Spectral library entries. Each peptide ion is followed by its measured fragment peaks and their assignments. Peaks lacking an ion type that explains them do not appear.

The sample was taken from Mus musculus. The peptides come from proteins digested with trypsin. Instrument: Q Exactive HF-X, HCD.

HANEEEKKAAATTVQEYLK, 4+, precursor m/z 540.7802
101.071 = 200 <imm. Q>
102.056 = 400 <imm. E>
110.072 = 596 <imm. H>
129.103 = 935 <y1-H2O>
130.087 = 278 <y1-NH3>
136.076 = 455 <imm. Y>
143.082 = 111 <int(AA)>
147.113 = 530 <y1>
173.093 = 136 <int(AT)>
173.129 = 276 <int(TV-CO)>
181.109 = 119 <a2>
201.124 = 123 <int(TV)>
209.104 = 442 <b2>
260.197 = 186 <y2>
423.261 = 208 <y3>
552.306 = 370 <y4>
590.291 = 205 <b11++>
631.815 = 111 <b12-H2O++>
640.817 = 214 <b12++>
662.353 = 188 <y5-H2O>
663.337 = 577 <y5-NH3>
680.361 = 1000 <y5>
682.338 = 368 <b13-H2O++>
691.340 = 414 <b13++>
779.431 = 433 <y6>
880.479 = 189 <y7>
Match confidence: 0.99